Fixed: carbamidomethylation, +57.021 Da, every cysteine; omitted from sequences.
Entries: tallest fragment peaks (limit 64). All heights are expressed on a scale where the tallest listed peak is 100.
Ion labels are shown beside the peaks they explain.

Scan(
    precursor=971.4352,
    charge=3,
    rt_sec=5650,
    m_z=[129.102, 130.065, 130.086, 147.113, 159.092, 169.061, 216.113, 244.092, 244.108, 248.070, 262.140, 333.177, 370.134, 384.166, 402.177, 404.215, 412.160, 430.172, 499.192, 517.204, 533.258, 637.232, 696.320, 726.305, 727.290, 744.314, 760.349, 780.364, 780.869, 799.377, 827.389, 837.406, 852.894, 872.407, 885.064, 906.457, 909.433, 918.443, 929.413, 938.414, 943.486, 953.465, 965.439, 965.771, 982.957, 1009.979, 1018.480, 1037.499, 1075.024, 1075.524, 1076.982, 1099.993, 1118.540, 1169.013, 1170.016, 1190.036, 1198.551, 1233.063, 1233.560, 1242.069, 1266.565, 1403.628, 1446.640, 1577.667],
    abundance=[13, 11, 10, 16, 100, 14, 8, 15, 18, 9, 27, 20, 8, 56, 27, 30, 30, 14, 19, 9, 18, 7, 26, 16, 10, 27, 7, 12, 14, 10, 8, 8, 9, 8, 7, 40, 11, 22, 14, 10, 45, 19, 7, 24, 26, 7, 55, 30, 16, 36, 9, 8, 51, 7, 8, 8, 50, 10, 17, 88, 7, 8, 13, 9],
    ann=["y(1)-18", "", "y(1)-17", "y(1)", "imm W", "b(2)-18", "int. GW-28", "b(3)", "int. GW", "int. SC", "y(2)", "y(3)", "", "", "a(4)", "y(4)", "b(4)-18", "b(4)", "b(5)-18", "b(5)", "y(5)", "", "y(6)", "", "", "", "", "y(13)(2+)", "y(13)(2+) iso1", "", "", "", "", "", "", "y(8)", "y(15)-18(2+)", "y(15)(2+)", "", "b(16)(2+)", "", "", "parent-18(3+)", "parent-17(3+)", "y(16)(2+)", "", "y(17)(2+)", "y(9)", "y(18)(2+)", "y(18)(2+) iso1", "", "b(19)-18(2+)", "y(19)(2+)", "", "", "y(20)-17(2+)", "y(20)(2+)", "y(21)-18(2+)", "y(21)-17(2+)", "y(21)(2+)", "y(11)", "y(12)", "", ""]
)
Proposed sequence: EGGWSCSLAEYIRHNDMPIYEAADK (99%)
Calculated mass: 2911.2905 Da; Explained intensity: 75%; Measured neutral mass: 2911.284 Da; Cleavage: one end was not made by the enzyme; Order taken from the database: E1-G3, Y11-I12, N15-D16, P18-I19

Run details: The proteins were cleaved with trypsin. Fragmentation: HCD; instrument: Orbitrap Exploris 480.